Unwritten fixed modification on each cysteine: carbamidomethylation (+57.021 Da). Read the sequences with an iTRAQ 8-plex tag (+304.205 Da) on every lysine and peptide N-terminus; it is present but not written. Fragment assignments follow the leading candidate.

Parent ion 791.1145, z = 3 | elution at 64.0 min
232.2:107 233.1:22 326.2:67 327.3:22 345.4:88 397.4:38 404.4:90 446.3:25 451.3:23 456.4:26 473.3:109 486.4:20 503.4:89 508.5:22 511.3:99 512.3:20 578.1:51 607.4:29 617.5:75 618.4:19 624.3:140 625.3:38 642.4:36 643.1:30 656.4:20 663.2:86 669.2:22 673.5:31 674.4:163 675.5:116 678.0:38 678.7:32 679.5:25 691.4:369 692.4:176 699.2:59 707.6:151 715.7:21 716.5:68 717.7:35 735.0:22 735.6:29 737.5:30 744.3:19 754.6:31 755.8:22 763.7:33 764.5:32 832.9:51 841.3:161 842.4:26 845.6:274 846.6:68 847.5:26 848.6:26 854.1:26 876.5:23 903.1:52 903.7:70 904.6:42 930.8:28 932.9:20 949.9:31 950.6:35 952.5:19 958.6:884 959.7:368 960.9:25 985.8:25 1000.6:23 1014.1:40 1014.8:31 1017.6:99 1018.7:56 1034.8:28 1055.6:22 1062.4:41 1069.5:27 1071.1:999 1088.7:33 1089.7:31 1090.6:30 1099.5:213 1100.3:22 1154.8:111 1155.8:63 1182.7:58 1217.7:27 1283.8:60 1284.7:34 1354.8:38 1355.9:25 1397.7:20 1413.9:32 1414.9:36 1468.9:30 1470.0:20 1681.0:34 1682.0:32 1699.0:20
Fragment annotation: 232.2 is y(2) +GR, 345.4 is y(3) +L, 473.3 is y(4) +Q, 691.4 is y(5) +W[Dioxidation], 1017.6 is y(8) +NLV, 1088.7 is y(9) +A, 1217.7 is y(10) +E, 1413.9 is y(12) +PV, 707.6 is y(12)²⁺, 404.4 is b(1) +V, 503.4 is b(2) +V, 617.5 is b(3) +N, 716.5 is b(4) +V, 845.6 is b(5) +E, 958.6 is b(6) +L, 1055.6 is b(7) +P, 1154.8 is b(8) +V, 1283.8 is b(9) +E, 642.4 is b(9)²⁺, 1354.8 is b(10) +A, 678.0 is b(10)²⁺, 1468.9 is b(11) +N, 735.0 is b(11)²⁺, 1681.0 is b(13) +LV, 841.3 is b(13)²⁺, 1014.1 is b(15)²⁺ +W[Dioxidation]Q, 1071.1 is b(16)²⁺ +L, 1099.5 is b(17)²⁺ +G, 674.4 is y(5)-NH3, 1000.6 is y(8)-NH3, 618.4 is b(3)+i, 692.4 is y(5)+i, 717.7 is b(4)+i, 846.6 is b(5)+i, 959.7 is b(6)+i, 1018.7 is y(8)+i, 1155.8 is b(8)+i, 1284.7 is b(9)+i, 1355.9 is b(10)+i, 1470.0 is b(11)+i, 1682.0 is b(13)+i
Likeliest peptide: VVNVELPVEANLVW[Dioxidation]QLGR [strong]
Modified residues: dioxidation on W14
Chemical formula: C100[13C]7H175N28[15N]O31
Calculated mass: 2370.3214 Da
Cleavages seen: 16 of 17
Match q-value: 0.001
Protein: Heat shock protein 105 kDa (Hsph1, Q66HA8)
Order taken from the database: L12-V13

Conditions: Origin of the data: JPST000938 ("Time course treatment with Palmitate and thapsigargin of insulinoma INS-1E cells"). Sample source (organism): Rattus rattus. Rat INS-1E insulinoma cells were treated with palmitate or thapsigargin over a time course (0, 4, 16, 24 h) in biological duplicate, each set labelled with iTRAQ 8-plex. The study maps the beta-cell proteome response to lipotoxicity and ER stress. Experimental condition: material: INS-1E insulinoma cells; strain: INS-1E. The peptides result from digestion with trypsin. Spectra from LTQ Orbitrap Velos, fragmentation method CID. The fragment scans are low resolution (about ±0.5 m/z).